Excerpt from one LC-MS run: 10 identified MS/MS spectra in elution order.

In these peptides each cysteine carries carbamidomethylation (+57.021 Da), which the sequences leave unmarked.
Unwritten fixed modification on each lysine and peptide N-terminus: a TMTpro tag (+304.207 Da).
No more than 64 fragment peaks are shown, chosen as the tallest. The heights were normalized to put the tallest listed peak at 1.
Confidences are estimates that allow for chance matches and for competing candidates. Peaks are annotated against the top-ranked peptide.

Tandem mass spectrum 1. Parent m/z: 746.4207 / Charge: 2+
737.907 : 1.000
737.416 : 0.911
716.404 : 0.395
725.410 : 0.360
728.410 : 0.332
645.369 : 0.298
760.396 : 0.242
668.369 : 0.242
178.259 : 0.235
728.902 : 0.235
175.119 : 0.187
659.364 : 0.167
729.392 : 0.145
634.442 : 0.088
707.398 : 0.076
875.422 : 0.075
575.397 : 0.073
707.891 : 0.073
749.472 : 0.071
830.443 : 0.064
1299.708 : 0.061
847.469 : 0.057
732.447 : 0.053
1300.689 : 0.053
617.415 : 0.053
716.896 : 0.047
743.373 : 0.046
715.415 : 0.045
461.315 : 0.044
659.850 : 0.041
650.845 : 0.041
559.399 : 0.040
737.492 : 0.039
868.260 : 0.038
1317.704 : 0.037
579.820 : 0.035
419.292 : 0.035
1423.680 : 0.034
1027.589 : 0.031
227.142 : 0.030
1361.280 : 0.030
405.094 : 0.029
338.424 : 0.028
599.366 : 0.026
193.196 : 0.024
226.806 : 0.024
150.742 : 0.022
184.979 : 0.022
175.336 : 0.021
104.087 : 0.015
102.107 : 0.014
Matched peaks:
- y1 +R, 175.119
- y7, 645.369
- y8 +D, 760.396
- y9 +D, 875.422
- b1 +R, 461.315
- b2 +R, 617.415
- b3 +D, 732.447
- b4 +D, 847.469
- b10^2, 659.364
- y8-17, 743.373
- b3-17, 715.415
- b4-17, 830.443
- b8-17^2, 579.820
- b10-18, 1299.708
- b10-17, 1300.689
- b10-17^2, 650.845
- precursor-18^2, 737.416
- precursor-17^2, 737.907
Top hit: RRDDGLSAAAR 99%
Mods: only the fixed ones; Molecular formula: C54[13C]7H107N21[15N]2O20; Intensity explained: 54%; Bond coverage: 5 of 10; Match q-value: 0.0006; Residues whose order the peaks leave open: G5-A10

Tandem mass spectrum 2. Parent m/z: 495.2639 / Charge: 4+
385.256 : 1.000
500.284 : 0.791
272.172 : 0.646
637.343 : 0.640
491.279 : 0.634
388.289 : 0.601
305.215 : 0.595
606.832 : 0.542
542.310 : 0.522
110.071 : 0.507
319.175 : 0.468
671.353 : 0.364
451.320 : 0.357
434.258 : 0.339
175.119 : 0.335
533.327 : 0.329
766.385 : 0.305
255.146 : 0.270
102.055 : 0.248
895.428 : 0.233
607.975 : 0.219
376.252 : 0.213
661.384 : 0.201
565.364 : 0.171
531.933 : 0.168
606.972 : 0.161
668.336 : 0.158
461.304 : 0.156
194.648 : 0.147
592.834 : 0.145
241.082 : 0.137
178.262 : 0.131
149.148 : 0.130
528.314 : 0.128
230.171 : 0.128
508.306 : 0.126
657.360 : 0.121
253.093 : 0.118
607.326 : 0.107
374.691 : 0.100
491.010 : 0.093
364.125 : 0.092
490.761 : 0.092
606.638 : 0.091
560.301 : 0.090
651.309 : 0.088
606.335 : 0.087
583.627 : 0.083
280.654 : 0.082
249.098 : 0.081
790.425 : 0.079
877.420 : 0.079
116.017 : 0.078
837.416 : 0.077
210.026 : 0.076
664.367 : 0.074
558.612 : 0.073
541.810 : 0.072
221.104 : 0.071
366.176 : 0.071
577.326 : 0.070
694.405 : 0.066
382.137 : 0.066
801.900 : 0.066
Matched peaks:
- y1 +R, 175.119
- y2 +P, 272.172
- y3 +I, 385.256
- y4 +D, 500.284
- y5 +H, 637.343
- y5^2, 319.175
- y6 +E, 766.385
- y7 +E, 895.428
- y8^2 +K, 664.367
- y10^2 +DC, 801.900
- b1 +A, 376.252
- b2 +D, 491.279
- b3 +C, 651.309
- b4^2 +K, 542.310
- b5^2 +E, 606.832
- b6^2 +E, 671.353
- b8^3 +HD, 531.933
- y2-17, 255.146
- y6-18^2, 374.691
- y7-18, 877.420
- precursor-18^4, 490.761
- precursor-17^4, 491.010
- internal-HD, 253.093
- internal-EHD-18, 364.125
- internal-HDI, 366.176
- internal-EHD, 382.137
- internal-DCKE, 837.416
- immonium E, 102.055
- immonium H, 110.071
- cleaved tag, 305.215
Top hit: ADCKEEHDIPR 99%
Mods: only the fixed ones; Molecular formula: C71[13C]14H138N20[15N]4O27S; Intensity explained: 65%; Bond coverage: 10 of 10; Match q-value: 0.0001; Residues whose order the peaks leave open: none

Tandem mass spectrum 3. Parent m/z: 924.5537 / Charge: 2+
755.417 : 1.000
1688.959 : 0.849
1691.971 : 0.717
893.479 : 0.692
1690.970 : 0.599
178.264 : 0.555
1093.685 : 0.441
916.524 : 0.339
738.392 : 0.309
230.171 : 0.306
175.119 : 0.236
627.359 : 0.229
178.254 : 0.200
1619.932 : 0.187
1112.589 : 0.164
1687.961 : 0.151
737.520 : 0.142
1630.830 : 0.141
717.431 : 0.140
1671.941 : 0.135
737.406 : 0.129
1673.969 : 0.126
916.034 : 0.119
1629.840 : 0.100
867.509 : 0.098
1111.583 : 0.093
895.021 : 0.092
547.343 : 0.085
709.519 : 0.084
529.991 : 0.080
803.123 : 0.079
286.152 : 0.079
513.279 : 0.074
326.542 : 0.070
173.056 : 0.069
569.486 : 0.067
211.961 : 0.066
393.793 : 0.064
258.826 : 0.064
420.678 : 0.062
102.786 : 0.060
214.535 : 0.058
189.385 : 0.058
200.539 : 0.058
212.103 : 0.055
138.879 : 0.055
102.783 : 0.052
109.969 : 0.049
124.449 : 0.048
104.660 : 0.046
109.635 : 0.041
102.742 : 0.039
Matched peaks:
- y1 +R, 175.119
- y5, 627.359
- y6 +Q, 755.417
- y9 +LQD, 1111.583
- b1 +K, 737.520
- b4 +LQD, 1093.685
- b9, 1673.969
- y2-17, 286.152
- y4-17, 513.279
- y6-17, 738.392
- a1, 709.519
- precursor-17^2, 916.034
Top hit: KLQDQPNIQR 90%
Mods: only the fixed ones; Molecular formula: C68[13C]14H140N20[15N]4O23; Intensity explained: 30%; Bond coverage: 4 of 9; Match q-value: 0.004; Residues whose order the peaks leave open: L2-D4, P6-Q9

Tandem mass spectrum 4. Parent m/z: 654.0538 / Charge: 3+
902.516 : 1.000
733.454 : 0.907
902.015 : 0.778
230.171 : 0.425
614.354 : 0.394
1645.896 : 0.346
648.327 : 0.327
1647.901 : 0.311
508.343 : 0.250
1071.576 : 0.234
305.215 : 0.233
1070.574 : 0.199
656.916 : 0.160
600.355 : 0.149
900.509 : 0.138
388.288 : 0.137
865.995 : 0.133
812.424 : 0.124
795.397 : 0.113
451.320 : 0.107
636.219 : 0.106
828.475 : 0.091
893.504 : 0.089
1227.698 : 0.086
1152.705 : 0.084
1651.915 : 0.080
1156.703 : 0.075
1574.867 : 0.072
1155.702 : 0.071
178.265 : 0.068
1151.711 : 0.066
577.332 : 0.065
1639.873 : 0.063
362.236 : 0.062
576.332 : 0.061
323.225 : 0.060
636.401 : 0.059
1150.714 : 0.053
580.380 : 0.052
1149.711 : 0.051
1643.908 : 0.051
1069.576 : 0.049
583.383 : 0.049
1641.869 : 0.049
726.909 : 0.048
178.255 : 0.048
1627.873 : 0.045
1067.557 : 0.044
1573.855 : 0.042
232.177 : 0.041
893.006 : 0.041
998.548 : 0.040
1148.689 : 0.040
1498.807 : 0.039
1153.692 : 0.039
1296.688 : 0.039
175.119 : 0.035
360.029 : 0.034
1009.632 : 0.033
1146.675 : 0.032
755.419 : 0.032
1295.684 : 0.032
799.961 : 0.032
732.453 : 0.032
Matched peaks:
- y1 +K, 451.320
- y2 +G, 508.343
- y3 +Q, 636.401
- y4 +P, 733.454
- y5^2 +K, 583.383
- y6^2 +F, 656.916
- y10^2, 799.961
- b1 +G, 362.236
- b5, 648.327
- b6 +F, 795.397
- b7 +K, 1227.698
- b7^2, 614.354
- b9^2 +PQ, 726.909
- b10^2 +G, 755.419
- cleaved tag, 305.215
Top hit: GGGGDFKPQGK 99%
Mods: only the fixed ones; Molecular formula: C69[13C]21H145N17[15N]6O24; Intensity explained: 32%; Bond coverage: 7 of 10; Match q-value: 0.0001; Residues whose order the peaks leave open: G2-D5

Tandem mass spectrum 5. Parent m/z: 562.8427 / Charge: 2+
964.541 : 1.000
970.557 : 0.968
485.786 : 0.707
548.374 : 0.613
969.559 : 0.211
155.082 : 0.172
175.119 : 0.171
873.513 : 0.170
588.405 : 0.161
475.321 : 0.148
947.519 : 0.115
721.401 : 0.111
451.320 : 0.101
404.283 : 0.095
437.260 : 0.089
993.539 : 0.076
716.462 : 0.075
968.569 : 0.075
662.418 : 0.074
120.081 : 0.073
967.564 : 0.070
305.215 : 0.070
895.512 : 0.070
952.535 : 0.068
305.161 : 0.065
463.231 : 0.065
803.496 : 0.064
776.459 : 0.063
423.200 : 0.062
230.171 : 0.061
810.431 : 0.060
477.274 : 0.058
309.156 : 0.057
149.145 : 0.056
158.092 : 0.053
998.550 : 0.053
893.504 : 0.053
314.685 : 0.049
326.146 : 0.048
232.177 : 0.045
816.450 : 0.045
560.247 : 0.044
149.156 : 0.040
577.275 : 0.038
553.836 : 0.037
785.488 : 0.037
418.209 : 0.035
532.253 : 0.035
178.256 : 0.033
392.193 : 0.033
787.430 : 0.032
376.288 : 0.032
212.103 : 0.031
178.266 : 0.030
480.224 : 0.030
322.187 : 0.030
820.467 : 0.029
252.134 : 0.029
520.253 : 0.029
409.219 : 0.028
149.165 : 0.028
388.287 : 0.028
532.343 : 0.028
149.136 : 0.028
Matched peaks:
- y1 +R, 175.119
- y2 +F, 322.187
- y3 +S, 409.219
- y6 +AIQ, 721.401
- b1 +V, 404.283
- b2 +A, 475.321
- b3 +I, 588.405
- b4 +Q, 716.462
- b5 +S, 803.496
- y1-17, 158.092
- y2-17, 305.161
- y3-17, 392.193
- y4-17, 520.253
- b5-18, 785.488
- a1, 376.288
- precursor-18^2, 553.836
- immonium F, 120.081
- cleaved tag, 305.215
Top hit: VAIQSFR 99%
Mods: only the fixed ones; Molecular formula: C45[13C]7H86N12[15N]2O13; Intensity explained: 18%; Bond coverage: 6 of 6; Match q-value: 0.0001; Residues whose order the peaks leave open: none

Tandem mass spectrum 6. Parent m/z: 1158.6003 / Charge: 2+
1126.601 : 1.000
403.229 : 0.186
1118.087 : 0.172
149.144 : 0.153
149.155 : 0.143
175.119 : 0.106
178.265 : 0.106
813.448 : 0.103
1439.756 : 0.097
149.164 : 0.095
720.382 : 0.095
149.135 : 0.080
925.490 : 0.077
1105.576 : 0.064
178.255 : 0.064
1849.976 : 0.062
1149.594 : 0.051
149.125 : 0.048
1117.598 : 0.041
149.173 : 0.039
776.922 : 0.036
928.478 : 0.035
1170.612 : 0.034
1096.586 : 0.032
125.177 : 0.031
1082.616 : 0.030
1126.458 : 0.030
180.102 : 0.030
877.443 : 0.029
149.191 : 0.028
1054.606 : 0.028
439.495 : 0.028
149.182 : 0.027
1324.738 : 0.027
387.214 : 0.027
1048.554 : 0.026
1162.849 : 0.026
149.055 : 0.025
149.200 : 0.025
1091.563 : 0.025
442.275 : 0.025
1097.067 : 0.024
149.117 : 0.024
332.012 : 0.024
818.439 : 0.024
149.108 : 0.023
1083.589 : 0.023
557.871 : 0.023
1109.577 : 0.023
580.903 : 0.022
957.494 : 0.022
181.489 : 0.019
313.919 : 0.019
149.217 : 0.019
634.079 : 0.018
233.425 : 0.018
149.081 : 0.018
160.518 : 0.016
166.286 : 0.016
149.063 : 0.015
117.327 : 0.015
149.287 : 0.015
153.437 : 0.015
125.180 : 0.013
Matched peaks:
- y1 +R, 175.119
- y3 +VE, 403.229
- y7, 877.443
- b1 +H, 442.275
- b6, 1082.616
- b8 +IE, 1324.738
- b9 +D, 1439.756
- b9^2, 720.382
- b10^2 +L, 776.922
- b13^2 +M[Oxidation]VD, 957.494
- y7-64, 813.448
- y8-64, 928.478
- b13-64, 1849.976
- a6, 1054.606
- precursor-64^2, 1126.601
- precursor-18^2, 1149.594
Top hit: HRLQNEIEDLM[Oxidation]VDVER 90%
Mods: oxidation on M11; Molecular formula: C91[13C]7H163N27[15N]2O33S; Intensity explained: 50%; Bond coverage: 7 of 15; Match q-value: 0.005; Residues whose order the peaks leave open: R2-E6, I7-E8, M11-D13, V14-E15

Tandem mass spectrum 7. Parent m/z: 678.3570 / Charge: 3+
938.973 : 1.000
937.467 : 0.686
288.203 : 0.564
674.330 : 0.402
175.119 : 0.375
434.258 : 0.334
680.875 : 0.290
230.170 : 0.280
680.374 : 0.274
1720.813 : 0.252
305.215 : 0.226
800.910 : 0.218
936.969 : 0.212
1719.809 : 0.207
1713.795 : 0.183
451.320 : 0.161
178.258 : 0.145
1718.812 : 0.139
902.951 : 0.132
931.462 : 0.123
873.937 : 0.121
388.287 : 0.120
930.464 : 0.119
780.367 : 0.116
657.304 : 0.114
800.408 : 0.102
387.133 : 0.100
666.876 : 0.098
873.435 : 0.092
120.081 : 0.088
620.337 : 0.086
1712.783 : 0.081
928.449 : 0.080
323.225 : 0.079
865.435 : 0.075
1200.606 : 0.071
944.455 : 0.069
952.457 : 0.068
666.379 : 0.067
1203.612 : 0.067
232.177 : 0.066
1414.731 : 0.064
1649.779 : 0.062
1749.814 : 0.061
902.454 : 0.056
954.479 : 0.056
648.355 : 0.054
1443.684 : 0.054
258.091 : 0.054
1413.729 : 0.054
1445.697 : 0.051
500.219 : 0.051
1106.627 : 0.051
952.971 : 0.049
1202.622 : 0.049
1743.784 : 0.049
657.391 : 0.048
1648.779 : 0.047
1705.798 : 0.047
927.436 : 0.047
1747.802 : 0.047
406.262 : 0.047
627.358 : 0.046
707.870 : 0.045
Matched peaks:
- y1 +R, 175.119
- y2 +I, 288.203
- y5 +PCE, 674.330
- y6 +K, 1106.627
- y7^2 +F, 627.358
- y8 +C, 1413.729
- y9^2 +W, 800.408
- b1 +E, 434.258
- b2 +W, 620.337
- b3 +C, 780.367
- b4 +F, 927.436
- b5^2 +K, 680.374
- b8^2 +PCE, 873.435
- y5-17, 657.304
- a1, 406.262
- internal-PCE, 387.133
- internal-PCEI, 500.219
- immonium F, 120.081
- cleaved tag, 305.215
- b5^2 M+1, 680.875
- b8^2 M+1, 873.937
- y8 M+1, 1414.731
Top hit: EWCFKPCEIR 99%
Mods: only the fixed ones; Molecular formula: C79[13C]14H143N19[15N]4O23S2; Intensity explained: 39%; Bond coverage: 7 of 9; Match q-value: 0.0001; Residues whose order the peaks leave open: P6-E8

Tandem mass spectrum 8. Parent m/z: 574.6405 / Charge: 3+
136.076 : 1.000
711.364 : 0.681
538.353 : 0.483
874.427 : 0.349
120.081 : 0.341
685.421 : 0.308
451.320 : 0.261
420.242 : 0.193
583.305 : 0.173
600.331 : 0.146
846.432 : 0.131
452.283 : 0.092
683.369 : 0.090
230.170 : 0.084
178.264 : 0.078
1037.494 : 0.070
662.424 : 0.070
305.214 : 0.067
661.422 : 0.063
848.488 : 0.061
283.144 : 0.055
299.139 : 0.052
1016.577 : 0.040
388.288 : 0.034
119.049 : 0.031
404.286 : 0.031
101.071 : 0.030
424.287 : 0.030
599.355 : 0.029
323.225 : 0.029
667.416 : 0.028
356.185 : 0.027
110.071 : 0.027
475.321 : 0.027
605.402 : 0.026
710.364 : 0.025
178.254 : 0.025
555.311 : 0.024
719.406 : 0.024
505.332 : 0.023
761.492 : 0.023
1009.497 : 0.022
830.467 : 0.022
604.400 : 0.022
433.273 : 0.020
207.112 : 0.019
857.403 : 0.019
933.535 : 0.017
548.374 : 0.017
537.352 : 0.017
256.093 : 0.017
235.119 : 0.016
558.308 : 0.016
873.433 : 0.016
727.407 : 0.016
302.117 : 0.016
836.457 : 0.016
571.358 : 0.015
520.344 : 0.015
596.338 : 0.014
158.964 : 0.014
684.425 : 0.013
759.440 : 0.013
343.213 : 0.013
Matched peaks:
- y1 +K, 451.320
- y2 +S, 538.353
- y3 +F, 685.421
- y3^2, 343.213
- y4 +Y, 848.488
- b1 +D, 420.242
- b2 +Y, 583.305
- b3 +Q, 711.364
- b4 +Y, 874.427
- b5 +Y, 1037.494
- y2-18, 520.344
- y3-18, 667.416
- y4-18, 830.467
- b4-17, 857.403
- a2, 555.311
- a3, 683.369
- a4, 846.432
- a5, 1009.497
- immonium Q, 101.071
- immonium F, 120.081
- immonium Y, 136.076
- cleaved tag, 305.214
Top hit: DYQYYFSK 99%
Mods: only the fixed ones; Molecular formula: C70[13C]14H118N12[15N]4O22; Intensity explained: 76%; Bond coverage: 7 of 7; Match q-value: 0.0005; Residues whose order the peaks leave open: none

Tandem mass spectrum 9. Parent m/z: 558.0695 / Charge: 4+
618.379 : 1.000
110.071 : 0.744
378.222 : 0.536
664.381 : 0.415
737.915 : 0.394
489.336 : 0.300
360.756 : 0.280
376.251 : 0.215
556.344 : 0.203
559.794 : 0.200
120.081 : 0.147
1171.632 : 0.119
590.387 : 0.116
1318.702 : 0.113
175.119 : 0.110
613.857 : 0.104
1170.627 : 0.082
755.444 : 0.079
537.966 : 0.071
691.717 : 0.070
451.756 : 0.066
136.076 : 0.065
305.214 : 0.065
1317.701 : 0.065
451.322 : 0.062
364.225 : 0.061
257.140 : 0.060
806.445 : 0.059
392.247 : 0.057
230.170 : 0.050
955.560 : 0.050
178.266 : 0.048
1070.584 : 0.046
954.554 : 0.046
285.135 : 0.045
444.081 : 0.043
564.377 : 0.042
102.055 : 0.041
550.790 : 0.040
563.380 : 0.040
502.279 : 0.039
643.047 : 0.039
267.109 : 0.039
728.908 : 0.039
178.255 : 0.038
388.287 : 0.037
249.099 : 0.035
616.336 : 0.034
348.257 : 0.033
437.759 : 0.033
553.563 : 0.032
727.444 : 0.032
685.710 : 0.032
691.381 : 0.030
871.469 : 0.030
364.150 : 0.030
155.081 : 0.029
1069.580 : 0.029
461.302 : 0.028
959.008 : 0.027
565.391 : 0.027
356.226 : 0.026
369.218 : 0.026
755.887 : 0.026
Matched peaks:
- y1 +R, 175.119
- y3^2 +IK, 360.756
- y6^2 +LYD, 556.344
- y7^2 +D, 613.857
- y8^2 +T, 664.381
- y9^2 +F, 737.915
- y10^2 +H, 806.445
- y10^3, 537.966
- b1 +A, 376.251
- b2 +L, 489.336
- b3 +E, 618.379
- b4 +H, 755.444
- b4^2, 378.222
- b5^2 +F, 451.756
- b6^2 +T, 502.279
- b7^2 +D, 559.794
- b8^2 +L, 616.336
- y9-18^2, 728.908
- b4-18^2, 369.218
- b7-18^2, 550.790
- a1, 348.257
- a3, 590.387
- a4, 727.444
- precursor-18^4, 553.563
- internal-EH-18, 249.099
- internal-HF-28, 257.140
- internal-EH, 267.109
- internal-HF, 285.135
- internal-FTD, 364.150
- immonium E, 102.055
- immonium H, 110.071
- immonium F, 120.081
- immonium Y, 136.076
- cleaved tag, 305.214
Top hit: ALEHFTDLYDIKR 99%
Mods: only the fixed ones; Molecular formula: C90[13C]14H163N21[15N]4O28; Intensity explained: 80%; Bond coverage: 10 of 12; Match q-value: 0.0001; Residues whose order the peaks leave open: Y9-D10, I11-K12

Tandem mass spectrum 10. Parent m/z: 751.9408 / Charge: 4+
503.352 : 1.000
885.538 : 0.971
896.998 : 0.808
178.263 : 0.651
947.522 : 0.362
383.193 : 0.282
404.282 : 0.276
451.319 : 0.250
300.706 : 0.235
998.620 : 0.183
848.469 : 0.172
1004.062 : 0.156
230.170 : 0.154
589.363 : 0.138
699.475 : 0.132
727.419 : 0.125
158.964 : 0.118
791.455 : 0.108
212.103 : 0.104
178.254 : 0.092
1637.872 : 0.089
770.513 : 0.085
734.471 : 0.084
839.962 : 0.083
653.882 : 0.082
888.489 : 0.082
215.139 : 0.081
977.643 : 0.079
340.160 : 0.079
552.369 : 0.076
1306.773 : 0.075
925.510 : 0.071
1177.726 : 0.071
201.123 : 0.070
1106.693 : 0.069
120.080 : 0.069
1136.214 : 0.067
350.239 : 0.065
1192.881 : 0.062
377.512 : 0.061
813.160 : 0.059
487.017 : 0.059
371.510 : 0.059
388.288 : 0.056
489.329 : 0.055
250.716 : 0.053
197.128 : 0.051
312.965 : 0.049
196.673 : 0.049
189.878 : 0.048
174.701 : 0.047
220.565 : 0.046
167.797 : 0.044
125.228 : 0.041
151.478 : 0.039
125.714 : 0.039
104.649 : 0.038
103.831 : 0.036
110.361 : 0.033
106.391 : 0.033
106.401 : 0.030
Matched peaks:
- y1 +K, 451.319
- y6, 977.643
- y6^2, 489.329
- y7 +E, 1106.693
- y8 +A, 1177.726
- y8^2, 589.363
- y9 +E, 1306.773
- y9^2, 653.882
- y10^2 +F, 727.419
- y11^2 +Q, 791.455
- y12^2 +N, 848.469
- y13^2 +P, 896.998
- y14^2 +T, 947.522
- y15^2 +I, 1004.062
- b1 +V, 404.282
- b2 +V, 503.352
- b4 +PV, 699.475
- b5 +A, 770.513
- b6 +D, 885.538
- b7 +I, 998.620
- y12-17^2, 839.962
- y13-17^2, 888.489
- internal-VP, 197.128
- internal-LS, 201.123
- internal-PN, 212.103
- internal-IT, 215.139
- internal-PNQ, 340.160
- internal-PVAD, 383.193
- immonium F, 120.080
Top hit: VVPVADIITPNQFEAELLSGRK 99%
Mods: only the fixed ones; Molecular formula: C124[13C]14H228N30[15N]4O39; Intensity explained: 69%; Bond coverage: 16 of 21; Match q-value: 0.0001; Residues whose order the peaks leave open: P3-V4, L17-R21

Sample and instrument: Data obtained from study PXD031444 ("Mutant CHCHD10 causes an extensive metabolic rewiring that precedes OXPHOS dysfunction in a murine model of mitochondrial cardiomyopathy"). Taxon: Mus musculus. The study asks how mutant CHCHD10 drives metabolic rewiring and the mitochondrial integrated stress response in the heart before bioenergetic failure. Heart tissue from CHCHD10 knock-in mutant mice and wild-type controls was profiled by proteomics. Conditions of this sample: material: heart. The digest was prepared with trypsin. Note that the data were acquired on Orbitrap Fusion Lumos with HCD fragmentation.